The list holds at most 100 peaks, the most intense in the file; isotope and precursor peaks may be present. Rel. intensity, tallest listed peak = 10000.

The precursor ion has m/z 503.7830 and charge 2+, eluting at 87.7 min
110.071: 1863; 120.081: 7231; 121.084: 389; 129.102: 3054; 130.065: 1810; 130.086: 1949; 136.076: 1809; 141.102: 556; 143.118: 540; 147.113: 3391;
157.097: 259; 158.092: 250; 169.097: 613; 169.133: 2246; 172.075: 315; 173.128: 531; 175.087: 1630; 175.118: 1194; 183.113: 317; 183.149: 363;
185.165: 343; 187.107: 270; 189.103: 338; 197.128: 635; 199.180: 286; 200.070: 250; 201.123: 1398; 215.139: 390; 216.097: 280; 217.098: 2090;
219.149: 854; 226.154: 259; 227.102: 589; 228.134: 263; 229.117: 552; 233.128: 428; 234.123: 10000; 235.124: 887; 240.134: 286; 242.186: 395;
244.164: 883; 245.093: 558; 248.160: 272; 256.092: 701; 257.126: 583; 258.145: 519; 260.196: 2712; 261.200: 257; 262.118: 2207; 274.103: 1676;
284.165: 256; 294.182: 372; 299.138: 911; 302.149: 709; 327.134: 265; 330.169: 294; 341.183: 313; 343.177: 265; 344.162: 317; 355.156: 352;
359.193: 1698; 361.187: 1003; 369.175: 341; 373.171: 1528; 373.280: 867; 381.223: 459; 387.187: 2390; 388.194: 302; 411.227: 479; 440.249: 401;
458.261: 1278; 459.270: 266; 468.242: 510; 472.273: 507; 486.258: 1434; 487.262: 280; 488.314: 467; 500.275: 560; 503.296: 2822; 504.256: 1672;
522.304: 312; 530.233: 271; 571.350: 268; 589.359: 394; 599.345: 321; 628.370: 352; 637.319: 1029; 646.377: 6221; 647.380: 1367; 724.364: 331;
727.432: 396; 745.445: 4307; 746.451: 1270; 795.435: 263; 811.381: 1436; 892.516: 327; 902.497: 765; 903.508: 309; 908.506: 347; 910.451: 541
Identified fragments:
y1 +K	147.113
y2 +I	260.196
y3 +I	373.280
y5 +TD	589.359
y6 +G	646.377
y7 +V	745.445
y8 +F	892.516
b2 +NF	262.118
b3 +V	361.187
y1-H2O	129.102
y1-NH3	130.086
y2-H2O	242.186
y5-H2O	571.350
y6-H2O	628.370
y7-H2O	727.432
b2-NH3	245.093
b3-H2O	343.177
b3-NH3	344.162
a2	234.123
internal VG	157.097
internal DI-CO	201.123
internal DI	229.117
internal VGT-H2O	240.134
internal GTD-H2O	256.092
internal VGT	258.145
internal GTD	274.103
internal TDI	330.169
internal VGTD	373.171
internal GTDI	387.187
imm(F)	120.081
imm(F) isotope	121.084
a2 isotope	235.124
y2 isotope	261.200
internal GTDI isotope	388.194
y6 isotope	647.380
y7 isotope	746.451
Proposed peptides:
1. NFVGTDIIK | 0.99
Modifications: none
Precursor error: +1.9 ppm
Matched intensity: 57%
Bond coverage: 7 of 8
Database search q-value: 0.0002
Protein: Kinetochore-associated protein 1 (Kntc1, Q8C3Y4)
Residues: 247-255
Species: Mus musculus
Observed mass: 1005.551 Da

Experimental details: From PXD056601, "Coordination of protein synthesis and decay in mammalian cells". The sample under study is from Mus musculus. The enzyme used for digestion was trypsin. Instrument and fragmentation method: Orbitrap Exploris 480, HCD.